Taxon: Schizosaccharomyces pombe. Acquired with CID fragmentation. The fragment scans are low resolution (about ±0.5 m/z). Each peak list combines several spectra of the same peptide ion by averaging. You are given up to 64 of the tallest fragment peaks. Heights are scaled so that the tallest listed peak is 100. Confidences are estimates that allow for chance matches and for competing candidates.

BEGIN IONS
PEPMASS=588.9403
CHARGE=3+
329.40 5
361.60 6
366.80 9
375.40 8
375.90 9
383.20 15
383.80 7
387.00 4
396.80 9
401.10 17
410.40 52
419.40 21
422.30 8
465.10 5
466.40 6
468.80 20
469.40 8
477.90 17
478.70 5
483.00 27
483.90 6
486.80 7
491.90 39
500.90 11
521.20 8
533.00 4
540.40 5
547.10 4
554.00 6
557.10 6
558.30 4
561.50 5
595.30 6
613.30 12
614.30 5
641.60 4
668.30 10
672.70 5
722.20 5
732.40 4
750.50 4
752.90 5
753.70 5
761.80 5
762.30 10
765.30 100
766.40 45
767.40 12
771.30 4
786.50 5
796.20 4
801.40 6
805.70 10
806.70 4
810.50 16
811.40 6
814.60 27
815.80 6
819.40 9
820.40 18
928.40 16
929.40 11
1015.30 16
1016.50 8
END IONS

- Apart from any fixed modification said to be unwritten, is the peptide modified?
  Yes, specifically carbamidomethylation on C11.

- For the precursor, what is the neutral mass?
  The expression (m/z − 1.00728) × 3 evaluates to 1763.799 Da.

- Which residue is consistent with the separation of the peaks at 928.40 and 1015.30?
  For a gap of 86.90, the match is serine (S), with residue mass 87.03.

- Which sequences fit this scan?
    HSQIFHSYPFC[+57.0215]WR | very strong, 99%

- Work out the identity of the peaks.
  765.30 y5 | 410.40 b7-H2O++ | 766.40 y5 M+1 | 491.90 b8-H2O++ | 814.60 y12++ | 419.40 b7++ | 820.40 b7-NH3 | 928.40 y6 | 1015.30 y7 | 383.20 y5++ | 613.30 b5 | 929.40 y6 M+1 | 500.90 b8++ | 668.30 y4 | 375.90 b6++ | 366.80 b6-H2O++ or b9+++ | 819.40 b7-H2O | 521.20 y3 | 595.30 b5-H2O | 614.30 b5 M+1 | 750.50 b6

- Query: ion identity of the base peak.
  The peak at m/z 765.30 belongs to y5, i.e. the last 5 residues (PFCWR), charge 1+.